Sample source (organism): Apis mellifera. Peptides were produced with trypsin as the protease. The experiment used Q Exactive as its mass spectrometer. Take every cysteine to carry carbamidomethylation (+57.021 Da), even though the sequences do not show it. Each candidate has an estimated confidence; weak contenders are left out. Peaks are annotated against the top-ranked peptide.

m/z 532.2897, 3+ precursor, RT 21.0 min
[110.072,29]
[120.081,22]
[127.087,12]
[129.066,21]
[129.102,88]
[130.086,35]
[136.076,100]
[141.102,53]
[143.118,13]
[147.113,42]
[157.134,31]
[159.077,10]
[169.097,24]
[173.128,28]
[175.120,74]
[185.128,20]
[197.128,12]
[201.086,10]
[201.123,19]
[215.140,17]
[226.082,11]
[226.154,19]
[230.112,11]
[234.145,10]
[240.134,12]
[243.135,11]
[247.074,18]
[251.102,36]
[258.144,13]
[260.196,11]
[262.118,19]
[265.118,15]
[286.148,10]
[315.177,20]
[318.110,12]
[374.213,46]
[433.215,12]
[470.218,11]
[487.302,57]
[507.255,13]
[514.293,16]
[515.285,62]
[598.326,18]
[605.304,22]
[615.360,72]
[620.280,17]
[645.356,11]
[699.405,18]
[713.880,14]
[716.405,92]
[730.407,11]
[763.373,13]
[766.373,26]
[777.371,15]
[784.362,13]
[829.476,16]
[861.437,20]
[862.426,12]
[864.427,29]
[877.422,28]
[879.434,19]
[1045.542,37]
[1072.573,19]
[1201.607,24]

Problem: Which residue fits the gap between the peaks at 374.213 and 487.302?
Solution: The separation is 113.089, consistent with leucine or isoleucine (L/I) at residue mass 113.084.

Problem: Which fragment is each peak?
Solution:
mz,ion
175.120,y1
374.213,y3
487.302,y4
615.360,y5
716.405,y6
829.476,y7
1072.573,y9
1201.607,y10
713.880,y12(2+)
169.097,b2
766.373,b7
286.148,y2-17
598.326,y5-17
861.437,b8-18
862.426,b8-17
141.102,a2

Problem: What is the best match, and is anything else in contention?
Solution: APPKEDQLTQIAQR
How sure: 99%

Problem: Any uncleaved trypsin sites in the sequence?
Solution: No cut occurred after K4, so the count is 1.

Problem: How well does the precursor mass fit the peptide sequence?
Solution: Taking 532.2898 as the calculated m/z, the error equals -0.1 ppm.